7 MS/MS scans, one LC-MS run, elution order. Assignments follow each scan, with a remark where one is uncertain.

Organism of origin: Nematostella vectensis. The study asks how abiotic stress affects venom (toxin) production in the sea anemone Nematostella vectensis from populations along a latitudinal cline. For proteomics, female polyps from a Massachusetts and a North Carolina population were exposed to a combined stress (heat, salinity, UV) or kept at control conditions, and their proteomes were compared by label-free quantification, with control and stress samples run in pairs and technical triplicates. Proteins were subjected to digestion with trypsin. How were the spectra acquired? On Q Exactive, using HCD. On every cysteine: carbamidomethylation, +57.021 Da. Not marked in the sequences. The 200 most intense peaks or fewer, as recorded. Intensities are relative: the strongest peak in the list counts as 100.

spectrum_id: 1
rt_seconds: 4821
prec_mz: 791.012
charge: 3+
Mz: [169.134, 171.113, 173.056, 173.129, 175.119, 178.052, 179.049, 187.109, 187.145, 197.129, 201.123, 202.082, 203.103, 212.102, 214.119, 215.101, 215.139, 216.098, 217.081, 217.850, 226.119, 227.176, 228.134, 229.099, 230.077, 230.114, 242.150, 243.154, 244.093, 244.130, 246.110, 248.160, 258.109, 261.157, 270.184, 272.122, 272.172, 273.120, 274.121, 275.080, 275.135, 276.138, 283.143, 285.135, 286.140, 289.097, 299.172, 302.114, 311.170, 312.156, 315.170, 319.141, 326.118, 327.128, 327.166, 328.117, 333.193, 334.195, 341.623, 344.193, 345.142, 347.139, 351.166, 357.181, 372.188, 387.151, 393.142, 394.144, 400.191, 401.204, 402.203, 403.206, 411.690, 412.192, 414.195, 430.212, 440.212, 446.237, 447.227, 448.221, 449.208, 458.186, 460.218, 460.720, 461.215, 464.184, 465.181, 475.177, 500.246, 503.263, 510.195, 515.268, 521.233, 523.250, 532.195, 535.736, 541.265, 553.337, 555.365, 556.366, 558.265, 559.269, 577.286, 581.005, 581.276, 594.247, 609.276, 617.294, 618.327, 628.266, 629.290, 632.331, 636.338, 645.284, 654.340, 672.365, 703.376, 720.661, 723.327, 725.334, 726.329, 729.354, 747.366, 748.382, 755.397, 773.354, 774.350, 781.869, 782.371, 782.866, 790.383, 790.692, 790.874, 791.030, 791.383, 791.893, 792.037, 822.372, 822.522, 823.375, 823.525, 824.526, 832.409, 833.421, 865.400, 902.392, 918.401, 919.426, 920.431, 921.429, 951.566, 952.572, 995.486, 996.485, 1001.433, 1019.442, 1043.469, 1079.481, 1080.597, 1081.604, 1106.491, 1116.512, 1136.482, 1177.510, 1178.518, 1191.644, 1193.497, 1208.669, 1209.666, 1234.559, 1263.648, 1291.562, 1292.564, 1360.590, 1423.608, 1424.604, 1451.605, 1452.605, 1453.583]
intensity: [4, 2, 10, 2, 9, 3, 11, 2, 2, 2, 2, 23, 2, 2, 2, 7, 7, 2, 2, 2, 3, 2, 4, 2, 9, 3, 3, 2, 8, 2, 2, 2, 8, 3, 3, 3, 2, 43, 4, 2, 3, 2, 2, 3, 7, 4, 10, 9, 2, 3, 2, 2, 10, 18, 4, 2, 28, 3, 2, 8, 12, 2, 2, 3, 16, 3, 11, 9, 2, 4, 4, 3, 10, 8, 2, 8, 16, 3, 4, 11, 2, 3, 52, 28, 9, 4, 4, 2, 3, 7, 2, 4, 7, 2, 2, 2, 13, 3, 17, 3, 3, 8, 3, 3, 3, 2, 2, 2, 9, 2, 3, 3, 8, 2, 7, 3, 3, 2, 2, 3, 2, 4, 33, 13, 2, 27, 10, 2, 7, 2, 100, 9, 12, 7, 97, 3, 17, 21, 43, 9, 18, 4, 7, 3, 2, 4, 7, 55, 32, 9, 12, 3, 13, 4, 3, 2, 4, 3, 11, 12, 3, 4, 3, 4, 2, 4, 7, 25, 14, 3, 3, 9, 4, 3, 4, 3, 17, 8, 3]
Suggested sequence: SAMVREDETSAGGCPPGFWCR via the M+1 peak (prob. 0.90)
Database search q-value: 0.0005; Protein match: Uncharacterized protein (NEMVEDRAFT_v1g247939, A7SXF4); Precursor neutral mass: 2370.014 Da (M+1 peak); Stretches of unproven order: S1-E8, P16-F18, W19-C20
Assignments:
mz,ion
175.119,y1
216.098,internal SAG
273.120,internal SAGG
274.121,internal SAGG isotope
275.080,internal GGC
411.690,y6^2
412.192,y6^2 isotope
460.218,y7^2
460.720,y7^2 isotope
500.246,internal VRED
521.233,y3
822.372,y6
823.375,y6 isotope
902.392,y7-NH3
918.401,b8
919.426,y7
920.431,y7 isotope
921.429,y7 2nd isotope
1001.433,b9-H2O
1019.442,b9
1106.491,b10
1136.482,y9
1177.510,b11
1178.518,b11 isotope
1193.497,y10
1291.562,b13
1292.564,b13 isotope
1451.605,b14
1452.605,b14 isotope

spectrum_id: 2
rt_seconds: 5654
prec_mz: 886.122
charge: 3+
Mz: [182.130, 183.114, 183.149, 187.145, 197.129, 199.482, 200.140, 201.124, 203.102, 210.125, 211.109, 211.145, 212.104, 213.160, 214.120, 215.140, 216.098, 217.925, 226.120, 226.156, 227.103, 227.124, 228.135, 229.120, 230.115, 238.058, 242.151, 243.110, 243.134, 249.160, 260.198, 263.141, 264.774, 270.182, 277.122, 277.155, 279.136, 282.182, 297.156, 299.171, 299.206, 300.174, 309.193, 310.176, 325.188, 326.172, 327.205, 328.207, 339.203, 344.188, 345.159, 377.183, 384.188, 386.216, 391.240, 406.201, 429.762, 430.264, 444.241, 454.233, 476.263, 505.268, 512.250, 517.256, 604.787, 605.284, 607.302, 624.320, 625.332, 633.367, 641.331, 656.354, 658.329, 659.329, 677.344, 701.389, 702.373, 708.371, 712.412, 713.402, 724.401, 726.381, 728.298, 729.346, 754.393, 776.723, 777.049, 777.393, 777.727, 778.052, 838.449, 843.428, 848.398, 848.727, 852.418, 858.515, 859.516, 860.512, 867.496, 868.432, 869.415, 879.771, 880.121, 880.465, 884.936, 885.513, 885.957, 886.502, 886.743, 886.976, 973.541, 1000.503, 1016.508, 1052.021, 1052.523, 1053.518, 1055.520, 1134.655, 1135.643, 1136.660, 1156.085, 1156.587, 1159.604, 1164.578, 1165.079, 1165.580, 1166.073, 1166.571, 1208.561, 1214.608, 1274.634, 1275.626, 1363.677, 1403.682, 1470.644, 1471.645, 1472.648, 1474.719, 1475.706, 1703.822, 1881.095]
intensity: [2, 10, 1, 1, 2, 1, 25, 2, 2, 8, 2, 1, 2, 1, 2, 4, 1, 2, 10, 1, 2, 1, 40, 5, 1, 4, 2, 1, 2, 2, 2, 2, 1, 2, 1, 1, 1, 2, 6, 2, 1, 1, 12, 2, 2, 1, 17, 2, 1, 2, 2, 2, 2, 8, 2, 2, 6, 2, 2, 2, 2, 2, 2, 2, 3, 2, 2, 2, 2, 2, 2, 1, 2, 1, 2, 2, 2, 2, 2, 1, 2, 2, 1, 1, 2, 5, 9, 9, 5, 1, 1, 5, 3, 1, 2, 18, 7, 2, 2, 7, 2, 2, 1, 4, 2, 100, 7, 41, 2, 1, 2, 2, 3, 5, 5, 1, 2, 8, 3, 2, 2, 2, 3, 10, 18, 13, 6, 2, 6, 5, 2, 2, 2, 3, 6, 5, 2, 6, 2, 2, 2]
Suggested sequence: QVVPQ[Deamidated]ASQLTQAEDGEDPKLEMLK via the M+1 peak (prob. 0.75) or QVVPQASQLTQAEDGEDPKLEMLK via the M+2 peak (prob. 0.15)
Precursor neutral mass: 2655.344 Da (M+1 peak)
Assignments (first sequence):
mz,ion
187.145,internal LT-CO
197.129,internal VP
200.140,a2
210.125,b2-H2O
211.109,b2-NH3
212.104,internal TQ-H2O
215.140,internal LT
216.098,internal SQ
226.156,internal PK
227.103,internal PQ[Deamidated]
228.135,b2
230.115,internal TQ
242.151,internal QL
243.134,internal LE
260.198,y2
299.206,a3
309.193,b3-H2O
310.176,b3-NH3
326.172,internal VPQ[Deamidated]
327.205,b3
328.207,b3 isotope
391.240,y3
429.762,y7^2
430.264,y7^2 isotope
633.367,y5
712.412,internal PKLEML
729.346,y13-NH3^2
777.049,y21^3
852.418,y15^2
858.515,y7
859.516,y7 isotope
860.512,y7 2nd isotope
879.771,p-H2O^3
973.541,y8
1016.508,y18^2
1052.021,y19^2
1052.523,y19^2 isotope
1159.604,y10
1165.079,y21^2
1165.580,y21^2 isotope
1166.073,y21^2 2nd isotope
1166.571,y21^2 3rd isotope
1214.608,y22^2
1274.634,y11
1403.682,y12
1474.719,y13
1703.822,y15

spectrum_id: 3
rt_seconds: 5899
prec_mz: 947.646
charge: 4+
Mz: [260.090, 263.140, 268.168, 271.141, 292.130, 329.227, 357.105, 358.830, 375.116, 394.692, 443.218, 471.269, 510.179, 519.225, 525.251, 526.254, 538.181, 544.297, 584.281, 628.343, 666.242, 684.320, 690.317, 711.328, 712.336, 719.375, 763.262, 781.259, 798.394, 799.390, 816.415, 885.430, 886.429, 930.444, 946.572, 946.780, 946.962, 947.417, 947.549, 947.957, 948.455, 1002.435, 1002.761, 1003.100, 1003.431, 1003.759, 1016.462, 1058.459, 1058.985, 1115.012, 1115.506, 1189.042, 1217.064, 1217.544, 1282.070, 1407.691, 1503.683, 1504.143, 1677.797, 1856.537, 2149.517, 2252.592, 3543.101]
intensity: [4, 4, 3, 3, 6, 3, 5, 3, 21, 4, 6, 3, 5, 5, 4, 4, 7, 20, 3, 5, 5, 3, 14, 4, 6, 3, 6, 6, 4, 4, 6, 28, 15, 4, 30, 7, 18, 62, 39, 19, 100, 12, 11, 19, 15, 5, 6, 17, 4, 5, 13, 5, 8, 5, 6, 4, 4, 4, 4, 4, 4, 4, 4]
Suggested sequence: SDGDYQDPDACEGFISCSN[Deamidated]HITYHMPCPENLR via the M+1 peak (prob. 0.50) or SDGDYQDPDACEGFISCSNHITYHMPCPENLR via the M+2 peak (prob. 0.40)
Protein match: Chitin-binding type-2 domain-containing protein (NEMVEDRAFT_v1g180912, A7RQV4); Precursor neutral mass: 3786.555 Da (M+1 peak)
Assignments (first sequence):
mz,ion
260.090,b3
292.130,internal YQ
357.105,b4-H2O
375.116,b4
394.692,y6^2
443.218,y7^2
538.181,b5
628.343,y5
666.242,b6
763.262,b7-H2O
781.259,b7
885.430,y7
886.429,y7 isotope
1016.462,y8
1115.506,y18^2
1189.042,y19^2
1217.544,y20^2
1282.070,y21^2

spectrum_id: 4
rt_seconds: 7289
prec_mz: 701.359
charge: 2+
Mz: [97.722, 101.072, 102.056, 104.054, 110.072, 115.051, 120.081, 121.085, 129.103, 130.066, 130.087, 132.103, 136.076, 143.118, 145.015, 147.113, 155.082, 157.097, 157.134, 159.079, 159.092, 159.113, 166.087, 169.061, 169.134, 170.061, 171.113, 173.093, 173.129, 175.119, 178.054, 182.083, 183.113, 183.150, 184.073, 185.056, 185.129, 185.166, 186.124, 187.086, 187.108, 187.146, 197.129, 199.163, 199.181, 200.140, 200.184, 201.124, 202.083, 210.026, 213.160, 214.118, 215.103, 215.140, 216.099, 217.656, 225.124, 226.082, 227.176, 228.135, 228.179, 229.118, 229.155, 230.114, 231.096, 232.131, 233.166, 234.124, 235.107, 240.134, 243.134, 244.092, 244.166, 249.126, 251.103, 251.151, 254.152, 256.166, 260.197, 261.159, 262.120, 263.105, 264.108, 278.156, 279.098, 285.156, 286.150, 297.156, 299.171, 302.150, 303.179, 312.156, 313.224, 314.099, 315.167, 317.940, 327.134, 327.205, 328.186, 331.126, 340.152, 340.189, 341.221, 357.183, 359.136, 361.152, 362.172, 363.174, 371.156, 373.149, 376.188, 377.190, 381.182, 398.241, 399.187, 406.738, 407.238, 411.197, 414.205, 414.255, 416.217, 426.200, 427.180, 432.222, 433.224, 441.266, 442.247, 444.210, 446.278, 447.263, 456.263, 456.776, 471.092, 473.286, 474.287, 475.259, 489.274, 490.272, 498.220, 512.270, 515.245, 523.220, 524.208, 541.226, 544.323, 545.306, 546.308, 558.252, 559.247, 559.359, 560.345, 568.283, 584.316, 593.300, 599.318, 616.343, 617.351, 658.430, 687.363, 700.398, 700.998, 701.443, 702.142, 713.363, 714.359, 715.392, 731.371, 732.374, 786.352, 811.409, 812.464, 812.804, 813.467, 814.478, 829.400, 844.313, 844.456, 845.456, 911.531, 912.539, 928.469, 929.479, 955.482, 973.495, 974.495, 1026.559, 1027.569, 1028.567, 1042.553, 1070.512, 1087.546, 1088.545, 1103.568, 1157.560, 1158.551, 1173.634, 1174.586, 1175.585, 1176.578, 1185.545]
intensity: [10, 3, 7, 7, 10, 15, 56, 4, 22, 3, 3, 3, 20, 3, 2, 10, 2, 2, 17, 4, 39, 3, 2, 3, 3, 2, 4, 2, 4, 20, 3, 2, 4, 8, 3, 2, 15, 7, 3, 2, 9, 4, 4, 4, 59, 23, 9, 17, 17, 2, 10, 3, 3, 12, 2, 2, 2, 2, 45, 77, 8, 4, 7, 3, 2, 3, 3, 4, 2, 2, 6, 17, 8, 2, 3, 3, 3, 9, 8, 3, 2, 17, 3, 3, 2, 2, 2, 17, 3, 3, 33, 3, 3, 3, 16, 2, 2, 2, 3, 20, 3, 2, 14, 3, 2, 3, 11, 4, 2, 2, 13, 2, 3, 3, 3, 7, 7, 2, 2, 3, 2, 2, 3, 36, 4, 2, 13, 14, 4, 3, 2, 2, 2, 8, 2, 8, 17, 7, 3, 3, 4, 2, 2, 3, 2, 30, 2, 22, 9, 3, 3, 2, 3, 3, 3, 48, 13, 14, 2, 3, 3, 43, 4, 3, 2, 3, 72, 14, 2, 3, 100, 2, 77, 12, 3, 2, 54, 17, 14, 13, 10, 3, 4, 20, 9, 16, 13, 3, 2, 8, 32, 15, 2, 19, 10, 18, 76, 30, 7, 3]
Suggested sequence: [Carbamyl]-AISNELDALEQR (prob. 0.90)
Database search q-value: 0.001; Protein match: phosphoenolpyruvate carboxykinase (GTP) (NEMVEDRAFT_v1g166171, A7S417); Precursor neutral mass: 1400.703 Da; Stretches of unproven order: none
Assignments:
mz,ion
101.072,Q immonium
102.056,E immonium
115.051,b1
157.134,internal AL-CO
173.129,internal IS-CO
175.119,y1
183.113,internal IS-H2O
184.073,internal SN-H2O
185.129,internal AL
200.140,a2
201.124,internal IS
202.083,internal SN
215.140,internal EL-CO
216.099,internal NE-CO
225.124,internal EL-H2O
226.082,internal NE-H2O
228.135,b2
229.118,internal LD
243.134,internal EL
244.092,internal NE
286.150,y2-NH3
297.156,b3-H2O
303.179,y2
315.167,b3
331.126,internal SNE
357.183,y6-H2O^2
411.197,b4-H2O
432.222,y3
433.224,y3 isotope
444.210,internal ISNE
541.226,b5-NH3
545.306,y4
546.308,y4 isotope
558.252,b5
599.318,y5-NH3
616.343,y5
617.351,y5 isotope
713.363,y6-H2O
714.359,y6-H2O isotope
731.371,y6
732.374,y6 isotope
844.456,y7
845.456,y7 isotope
955.482,y8-H2O
973.495,y8
974.495,y8 isotope
1070.512,y9-NH3
1087.546,y9
1088.545,y9 isotope

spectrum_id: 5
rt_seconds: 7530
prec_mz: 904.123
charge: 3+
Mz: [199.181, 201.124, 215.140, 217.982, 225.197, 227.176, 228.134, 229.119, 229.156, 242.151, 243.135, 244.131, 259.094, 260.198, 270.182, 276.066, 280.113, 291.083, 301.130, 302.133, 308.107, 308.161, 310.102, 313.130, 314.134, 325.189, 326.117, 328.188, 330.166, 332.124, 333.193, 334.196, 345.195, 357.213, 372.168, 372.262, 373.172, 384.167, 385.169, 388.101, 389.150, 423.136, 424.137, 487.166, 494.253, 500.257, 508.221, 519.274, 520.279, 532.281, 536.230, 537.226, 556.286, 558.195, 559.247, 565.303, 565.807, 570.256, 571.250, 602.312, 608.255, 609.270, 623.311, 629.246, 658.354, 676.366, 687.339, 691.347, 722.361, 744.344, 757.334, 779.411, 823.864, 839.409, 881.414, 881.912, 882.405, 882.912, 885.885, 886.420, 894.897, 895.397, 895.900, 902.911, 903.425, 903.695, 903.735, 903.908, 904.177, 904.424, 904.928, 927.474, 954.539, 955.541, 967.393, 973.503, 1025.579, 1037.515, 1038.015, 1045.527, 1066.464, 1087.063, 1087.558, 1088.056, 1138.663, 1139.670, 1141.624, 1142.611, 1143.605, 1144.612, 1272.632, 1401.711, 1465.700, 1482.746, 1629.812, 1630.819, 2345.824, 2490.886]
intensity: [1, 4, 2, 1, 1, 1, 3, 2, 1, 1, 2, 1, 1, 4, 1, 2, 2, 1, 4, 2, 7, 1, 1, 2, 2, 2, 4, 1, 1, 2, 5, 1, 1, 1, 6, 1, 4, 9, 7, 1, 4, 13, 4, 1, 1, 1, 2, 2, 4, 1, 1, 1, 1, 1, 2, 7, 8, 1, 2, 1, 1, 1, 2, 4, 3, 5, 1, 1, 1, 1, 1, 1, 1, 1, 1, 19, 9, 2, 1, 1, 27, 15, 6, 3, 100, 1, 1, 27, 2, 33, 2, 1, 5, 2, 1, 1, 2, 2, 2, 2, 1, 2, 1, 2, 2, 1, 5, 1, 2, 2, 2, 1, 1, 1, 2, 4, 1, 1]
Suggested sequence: FCDLVETTIDLEQVENHEYLIK via the M+2 peak (prob. 0.90)
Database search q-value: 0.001; Protein match: DNA mismatch repair protein MSH2 (NEMVEDRAFT_v1g188431, A7SD83); Precursor neutral mass: 2709.347 Da (M+2 peak); Stretches of unproven order: F1-C2, E6-I9, D10-L11, E12-Q13, E15-H17, E18-L20, I21-K22
Assignments:
mz,ion
260.198,y2
280.113,a2
308.107,b2
333.193,y5^2
423.136,b3
424.137,b3 isotope
1037.515,y17^2
1038.015,y17^2 isotope
1045.527,y8
1087.063,y18^2
1087.558,y18^2 isotope
1088.056,y18^2 2nd isotope
1143.605,y19^2
1144.612,y9
1272.632,y21-NH3^2
1401.711,y11
1629.812,y13
1630.819,y13 isotope

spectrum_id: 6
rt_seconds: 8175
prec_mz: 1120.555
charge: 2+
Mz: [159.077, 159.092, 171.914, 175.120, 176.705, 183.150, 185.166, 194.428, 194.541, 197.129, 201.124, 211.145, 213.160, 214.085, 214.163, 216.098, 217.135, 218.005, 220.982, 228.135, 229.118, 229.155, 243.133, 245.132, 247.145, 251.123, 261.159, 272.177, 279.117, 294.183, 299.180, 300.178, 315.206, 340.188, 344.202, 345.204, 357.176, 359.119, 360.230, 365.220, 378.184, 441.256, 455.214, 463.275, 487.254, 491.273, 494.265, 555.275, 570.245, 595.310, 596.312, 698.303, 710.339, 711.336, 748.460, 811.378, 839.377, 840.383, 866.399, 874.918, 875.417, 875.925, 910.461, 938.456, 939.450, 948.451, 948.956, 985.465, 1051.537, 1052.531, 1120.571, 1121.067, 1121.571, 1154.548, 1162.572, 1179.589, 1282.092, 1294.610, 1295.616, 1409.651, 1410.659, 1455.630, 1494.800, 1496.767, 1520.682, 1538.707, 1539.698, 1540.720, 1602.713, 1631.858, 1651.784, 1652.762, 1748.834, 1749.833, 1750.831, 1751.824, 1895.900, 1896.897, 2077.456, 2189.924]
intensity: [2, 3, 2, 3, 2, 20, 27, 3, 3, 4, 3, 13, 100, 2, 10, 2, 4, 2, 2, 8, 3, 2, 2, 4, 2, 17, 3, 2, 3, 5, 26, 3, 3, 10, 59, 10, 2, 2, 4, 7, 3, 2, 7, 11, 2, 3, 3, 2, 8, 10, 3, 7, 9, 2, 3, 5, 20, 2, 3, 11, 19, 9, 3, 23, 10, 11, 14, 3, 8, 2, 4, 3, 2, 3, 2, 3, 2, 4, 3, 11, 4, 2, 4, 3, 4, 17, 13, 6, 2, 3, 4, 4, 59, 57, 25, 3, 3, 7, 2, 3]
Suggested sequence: VLMFPIEDDQIVEDTEAFK via the M+1 peak (prob. 0.99)
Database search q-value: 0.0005; Protein match: Calx-beta domain-containing protein (NEMVEDRAFT_v1g216895, A7SSS2); Precursor neutral mass: 2239.095 Da (M+1 peak); Stretches of unproven order: V1-L2, F18-K19
Assignments:
mz,ion
183.150,internal PI-CO
185.166,a2
201.124,internal VE-CO
211.145,internal PI
213.160,b2
214.163,b2 isotope
229.118,internal VE
243.133,internal IE
245.132,internal LM
251.123,internal MF-CO
279.117,internal MF
294.183,y2
340.188,internal PIE
344.202,b3
345.204,b3 isotope
357.176,internal DQI
359.119,internal DDQ
365.220,y3
455.214,internal PIED
463.275,a4
487.254,internal FPIE
491.273,b4
494.265,y4
570.245,internal PIEDD
595.310,y5
596.312,y5 isotope
698.303,internal PIEDDQ
710.339,y6
711.336,y6 isotope
839.377,y7
840.383,y7 isotope
866.399,y15-NH3^2
874.918,y15^2
875.417,y15^2 isotope
875.925,y15^2 2nd isotope
938.456,y8
948.451,y16^2
948.956,y16^2 isotope
1051.537,y9
1052.531,y9 isotope
1162.572,y10-NH3
1179.589,y10
1294.610,y11
1295.616,y11 isotope
1409.651,y12
1410.659,y12 isotope
1520.682,y13-H2O
1538.707,y13
1539.698,y13 isotope
1651.784,y14
1748.834,y15
1749.833,y15 isotope
1750.831,y15 2nd isotope
1751.824,y15 3rd isotope
1895.900,y16
1896.897,y16 isotope

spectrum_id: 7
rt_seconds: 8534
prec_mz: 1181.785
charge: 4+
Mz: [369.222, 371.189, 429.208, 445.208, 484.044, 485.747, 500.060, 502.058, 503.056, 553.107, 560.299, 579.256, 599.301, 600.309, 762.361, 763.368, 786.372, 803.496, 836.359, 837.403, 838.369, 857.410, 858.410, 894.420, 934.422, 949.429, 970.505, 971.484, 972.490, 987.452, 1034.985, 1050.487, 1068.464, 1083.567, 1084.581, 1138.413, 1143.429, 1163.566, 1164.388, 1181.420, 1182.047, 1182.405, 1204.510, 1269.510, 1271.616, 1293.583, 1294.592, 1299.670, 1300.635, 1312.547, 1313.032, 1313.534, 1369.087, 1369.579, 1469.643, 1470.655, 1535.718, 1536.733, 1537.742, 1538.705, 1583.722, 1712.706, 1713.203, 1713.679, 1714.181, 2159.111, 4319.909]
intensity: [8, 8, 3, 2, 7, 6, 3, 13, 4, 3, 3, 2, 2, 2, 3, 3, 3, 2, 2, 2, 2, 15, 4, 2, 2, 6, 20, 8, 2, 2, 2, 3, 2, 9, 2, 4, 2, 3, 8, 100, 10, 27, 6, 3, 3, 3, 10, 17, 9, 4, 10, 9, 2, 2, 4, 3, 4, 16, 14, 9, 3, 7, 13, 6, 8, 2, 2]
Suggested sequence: SREGENIAIISEPTCEEALSMWMDEFIDYKDEGYCANPPR via the M+1 peak (prob. 0.90)
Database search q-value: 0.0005; Protein match: SCP domain-containing protein (NEMVEDRAFT_v1g207413, A7S661); Precursor neutral mass: 4723.111 Da (M+1 peak); Stretches of unproven order: S1-I7, S11-E12, P13-A18, S20-D24, E25-D28, Y29-E32, G33-N37, P38-R40
Assignments:
mz,ion
369.222,y3
429.208,b8^2
485.747,b9^2
786.372,b7
857.410,b8
858.410,b8 isotope
934.422,y8
949.429,b17-H2O^2
970.505,b9
987.452,y16^2
1050.487,b19^2
1083.567,b10
1299.670,b12
1312.547,y21^2
1369.087,y22^2
1369.579,y22^2 isotope
1469.643,y12
1470.655,y12 isotope
1712.706,y28^2
1713.203,y28^2 isotope